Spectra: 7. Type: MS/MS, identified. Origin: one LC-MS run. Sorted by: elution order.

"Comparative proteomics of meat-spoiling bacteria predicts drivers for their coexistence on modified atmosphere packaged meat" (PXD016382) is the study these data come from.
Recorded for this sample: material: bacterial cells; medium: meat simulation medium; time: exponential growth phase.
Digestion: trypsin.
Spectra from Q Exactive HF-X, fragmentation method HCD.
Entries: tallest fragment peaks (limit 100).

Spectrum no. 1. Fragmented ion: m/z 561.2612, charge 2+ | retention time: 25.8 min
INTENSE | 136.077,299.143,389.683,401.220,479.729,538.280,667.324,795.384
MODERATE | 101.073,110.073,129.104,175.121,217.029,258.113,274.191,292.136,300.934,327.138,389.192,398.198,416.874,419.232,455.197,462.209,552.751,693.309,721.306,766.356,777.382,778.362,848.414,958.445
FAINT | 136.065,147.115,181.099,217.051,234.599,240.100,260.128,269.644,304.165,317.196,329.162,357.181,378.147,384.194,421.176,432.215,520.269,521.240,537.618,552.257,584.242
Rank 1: YYQEHPER
Probability correct: 0.99
Fragment annotation:
| m/z | ion |
|---|---|
| 175.121 | y1 |
| 304.165 | y2 |
| 401.220 | y3 |
| 538.280 | y4 |
| 269.644 | y4++ |
| 667.324 | y5 |
| 795.384 | y6 |
| 398.198 | y6++ |
| 958.445 | y7 |
| 479.729 | y7++ |
| 327.138 | b2 |
| 455.197 | b3 |
| 584.242 | b4 |
| 721.306 | b5 |
| 384.194 | y3-NH3 |
| 520.269 | y4-H2O |
| 778.362 | y6-NH3 |
| 389.192 | y6-H2O++ |
| 389.683 | y6-NH3++ |
| 299.143 | a2 |
| 693.309 | a5 |
| 552.257 | prec-H2O++ |
| 552.751 | prec-NH3++ |
| 240.100 | int QE-H2O |
| 258.113 | int QE |
| 421.176 | int YQE |
| 101.073 | Q immonium |
| 110.073 | H immonium |
| 136.077 | Y immonium |

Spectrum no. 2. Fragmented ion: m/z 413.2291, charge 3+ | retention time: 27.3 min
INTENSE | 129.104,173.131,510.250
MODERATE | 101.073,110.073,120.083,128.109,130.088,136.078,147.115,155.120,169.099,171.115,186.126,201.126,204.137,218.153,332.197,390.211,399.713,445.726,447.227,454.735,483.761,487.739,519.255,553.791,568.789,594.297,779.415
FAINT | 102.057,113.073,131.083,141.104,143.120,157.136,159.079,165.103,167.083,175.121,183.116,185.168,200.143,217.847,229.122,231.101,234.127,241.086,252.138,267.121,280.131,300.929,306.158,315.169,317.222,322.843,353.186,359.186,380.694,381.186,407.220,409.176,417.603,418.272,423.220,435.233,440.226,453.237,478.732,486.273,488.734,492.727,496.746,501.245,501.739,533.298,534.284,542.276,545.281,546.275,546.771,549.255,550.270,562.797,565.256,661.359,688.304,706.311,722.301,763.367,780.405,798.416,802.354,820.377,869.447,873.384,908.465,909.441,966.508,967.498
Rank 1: LGTPAHQDTIGK
Probability correct: 0.99
Fragment annotation:
| m/z | ion |
|---|---|
| 147.115 | y1 |
| 204.137 | y2 |
| 317.222 | y3 |
| 418.272 | y4 |
| 533.298 | y5 |
| 661.359 | y6 |
| 798.416 | y7 |
| 399.713 | y7++ |
| 869.447 | y8 |
| 435.233 | y8++ |
| 966.508 | y9 |
| 483.761 | y9++ |
| 322.843 | y9+++ |
| 534.284 | y10++ |
| 562.797 | y11++ |
| 171.115 | b2 |
| 353.186 | b7++ |
| 546.275 | b11++ |
| 129.104 | y1-H2O |
| 130.088 | y1-NH3 |
| 186.126 | y2-H2O |
| 201.126 | y4-NH3++ |
| 780.405 | y7-H2O |
| 553.791 | y11-H2O++ |
| 143.120 | a2 |
| 407.220 | prec-H2O+++ |
| 306.158 | int PAH |
| 101.073 | Q immonium |
| 110.073 | H immonium |

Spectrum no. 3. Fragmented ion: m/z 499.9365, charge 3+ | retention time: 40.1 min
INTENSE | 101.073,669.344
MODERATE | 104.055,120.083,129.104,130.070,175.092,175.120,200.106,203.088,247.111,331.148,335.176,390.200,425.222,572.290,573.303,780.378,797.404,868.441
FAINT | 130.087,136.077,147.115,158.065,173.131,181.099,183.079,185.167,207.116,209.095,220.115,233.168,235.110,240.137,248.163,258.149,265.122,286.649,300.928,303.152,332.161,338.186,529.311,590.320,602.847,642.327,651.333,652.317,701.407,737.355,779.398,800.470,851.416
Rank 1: EYFGSLVKPTNNK at M+1
Probability correct: 0.90
Fragment annotation:
| m/z | ion |
|---|---|
| 147.115 | y1 |
| 573.303 | y5 |
| 701.407 | y6 |
| 800.470 | y7 |
| 529.311 | y10++ |
| 602.847 | y11++ |
| 129.104 | y1-H2O |
| 130.087 | y1-NH3 |
| 265.122 | a2 |
| 120.083 | F immonium |
| 136.077 | Y immonium |

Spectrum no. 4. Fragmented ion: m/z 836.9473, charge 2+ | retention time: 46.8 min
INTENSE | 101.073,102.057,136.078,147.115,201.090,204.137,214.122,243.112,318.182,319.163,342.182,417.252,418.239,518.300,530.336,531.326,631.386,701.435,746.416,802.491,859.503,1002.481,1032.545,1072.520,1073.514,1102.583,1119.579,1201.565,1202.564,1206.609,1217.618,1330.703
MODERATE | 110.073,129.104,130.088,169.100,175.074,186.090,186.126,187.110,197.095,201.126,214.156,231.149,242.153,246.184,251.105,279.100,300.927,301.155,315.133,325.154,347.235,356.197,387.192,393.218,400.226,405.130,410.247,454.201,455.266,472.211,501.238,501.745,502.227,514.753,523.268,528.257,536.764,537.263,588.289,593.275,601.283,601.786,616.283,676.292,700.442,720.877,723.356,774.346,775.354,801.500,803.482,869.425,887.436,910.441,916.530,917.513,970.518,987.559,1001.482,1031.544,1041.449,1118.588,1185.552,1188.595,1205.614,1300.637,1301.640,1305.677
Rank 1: VNQLDDQLDLGNTVK at M+1
Probability correct: 0.99
Fragment annotation:
| m/z | ion |
|---|---|
| 147.115 | y1 |
| 246.184 | y2 |
| 347.235 | y3 |
| 518.300 | y5 |
| 631.386 | y6 |
| 746.416 | y7 |
| 859.503 | y8 |
| 987.559 | y9 |
| 1102.583 | y10 |
| 1217.618 | y11 |
| 1330.703 | y12 |
| 214.122 | b2 |
| 342.182 | b3 |
| 455.266 | b4 |
| 129.104 | y1-H2O |
| 130.088 | y1-NH3 |
| 720.877 | y13-H2O++ |
| 197.095 | b2-NH3 |
| 325.154 | b3-NH3 |
| 186.126 | a2 |
| 356.197 | int NQL |
| 472.211 | int QLDD |
| 101.073 | Q immonium |

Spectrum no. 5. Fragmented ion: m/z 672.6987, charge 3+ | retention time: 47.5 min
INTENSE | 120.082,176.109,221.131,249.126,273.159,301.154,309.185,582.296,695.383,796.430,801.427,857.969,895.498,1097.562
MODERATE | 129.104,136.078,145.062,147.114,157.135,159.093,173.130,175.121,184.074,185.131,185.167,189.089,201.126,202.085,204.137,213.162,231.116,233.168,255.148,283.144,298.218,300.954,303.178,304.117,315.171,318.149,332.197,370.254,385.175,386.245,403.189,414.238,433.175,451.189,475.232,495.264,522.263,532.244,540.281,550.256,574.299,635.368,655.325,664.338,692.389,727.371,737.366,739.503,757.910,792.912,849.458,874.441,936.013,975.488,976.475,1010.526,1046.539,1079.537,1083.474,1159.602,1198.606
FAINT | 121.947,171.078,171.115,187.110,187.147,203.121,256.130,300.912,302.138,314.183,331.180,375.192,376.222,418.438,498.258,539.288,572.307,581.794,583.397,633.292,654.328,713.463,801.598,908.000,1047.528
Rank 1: GSGVISMNGQMVDRPVVLR at M+1
Probability correct: 0.99
Fragment annotation:
| m/z | ion |
|---|---|
| 175.121 | y1 |
| 583.397 | y5 |
| 739.503 | y6 |
| 370.254 | y6++ |
| 635.368 | y11++ |
| 692.389 | y12++ |
| 757.910 | y13++ |
| 801.427 | y14++ |
| 857.969 | y15++ |
| 936.013 | y17++ |
| 145.062 | b2 |
| 202.085 | b3 |
| 301.154 | b4 |
| 414.238 | b5 |
| 792.912 | y14-NH3++ |
| 849.458 | y15-NH3++ |
| 184.074 | b3-H2O |
| 283.144 | b4-H2O |
| 273.159 | a4 |
| 386.245 | a5 |

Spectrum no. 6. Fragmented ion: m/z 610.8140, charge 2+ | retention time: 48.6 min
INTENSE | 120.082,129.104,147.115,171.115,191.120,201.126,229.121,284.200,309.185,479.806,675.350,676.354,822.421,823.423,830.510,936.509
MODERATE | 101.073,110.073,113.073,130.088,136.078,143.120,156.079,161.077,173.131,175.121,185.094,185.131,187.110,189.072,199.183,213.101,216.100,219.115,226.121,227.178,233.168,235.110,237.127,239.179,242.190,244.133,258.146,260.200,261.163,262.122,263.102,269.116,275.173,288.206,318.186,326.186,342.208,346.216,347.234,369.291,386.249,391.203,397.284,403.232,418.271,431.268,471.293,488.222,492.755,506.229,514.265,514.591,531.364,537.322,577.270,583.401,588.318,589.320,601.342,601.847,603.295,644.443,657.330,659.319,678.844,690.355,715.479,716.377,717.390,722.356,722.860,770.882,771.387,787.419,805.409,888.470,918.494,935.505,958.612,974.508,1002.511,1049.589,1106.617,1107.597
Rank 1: AFNTAINYLGH
Probability correct: 0.95
Fragment annotation:
| m/z | ion |
|---|---|
| 156.079 | y1 |
| 213.101 | y2 |
| 326.186 | y3 |
| 603.295 | y5 |
| 716.377 | y6 |
| 787.419 | y7 |
| 888.470 | y8 |
| 1002.511 | y9 |
| 219.115 | b2 |
| 492.755 | y9-H2O++ |
| 488.222 | b5-NH3 |
| 191.120 | a2 |
| 110.073 | H immonium |
| 120.082 | F immonium |
| 136.078 | Y immonium |

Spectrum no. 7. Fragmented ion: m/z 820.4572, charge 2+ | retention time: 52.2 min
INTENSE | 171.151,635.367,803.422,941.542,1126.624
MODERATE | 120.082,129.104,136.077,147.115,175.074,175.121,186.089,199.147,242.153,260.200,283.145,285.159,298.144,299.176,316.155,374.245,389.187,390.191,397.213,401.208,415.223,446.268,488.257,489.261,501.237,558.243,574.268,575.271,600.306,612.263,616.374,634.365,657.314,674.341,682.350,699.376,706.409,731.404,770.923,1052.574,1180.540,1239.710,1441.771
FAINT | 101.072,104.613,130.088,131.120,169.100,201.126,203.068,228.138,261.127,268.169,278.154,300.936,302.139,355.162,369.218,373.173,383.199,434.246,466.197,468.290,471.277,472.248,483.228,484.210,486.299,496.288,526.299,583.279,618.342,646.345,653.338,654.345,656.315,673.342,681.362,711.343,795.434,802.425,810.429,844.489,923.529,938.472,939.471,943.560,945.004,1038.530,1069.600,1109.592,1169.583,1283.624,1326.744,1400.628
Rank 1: VVN[+0.9840]SLGQPIDGLGEIK
Probability correct: 0.99
Fragment annotation:
| m/z | ion |
|---|---|
| 147.115 | y1 |
| 260.200 | y2 |
| 446.268 | y4 |
| 616.374 | y6 |
| 731.404 | y7 |
| 844.489 | y8 |
| 941.542 | y9 |
| 471.277 | y9++ |
| 1069.600 | y10 |
| 1126.624 | y11 |
| 1239.710 | y12 |
| 1326.744 | y13 |
| 1441.771 | y14 |
| 770.923 | y15++ |
| 199.147 | b2 |
| 401.208 | b4 |
| 699.376 | b7 |
| 129.104 | y1-H2O |
| 130.088 | y1-NH3 |
| 923.529 | y9-H2O |
| 1052.574 | y10-NH3 |
| 526.299 | y10-H2O++ |
| 1109.592 | y11-NH3 |
| 383.199 | b4-H2O |
| 496.288 | b5-H2O |
| 681.362 | b7-H2O |
| 682.350 | b7-NH3 |
| 171.151 | a2 |
| 228.138 | int GLG |
| 283.145 | int GQP |
| 298.144 | int N[+0.9840]SL-H2O |
| 299.176 | int LGQ |
| 302.139 | int VN[+0.9840]S |
| 316.155 | int N[+0.9840]SL |
| 373.173 | int N[+0.9840]SLG |
| 415.223 | int VN[+0.9840]SL |
| 101.072 | Q immonium |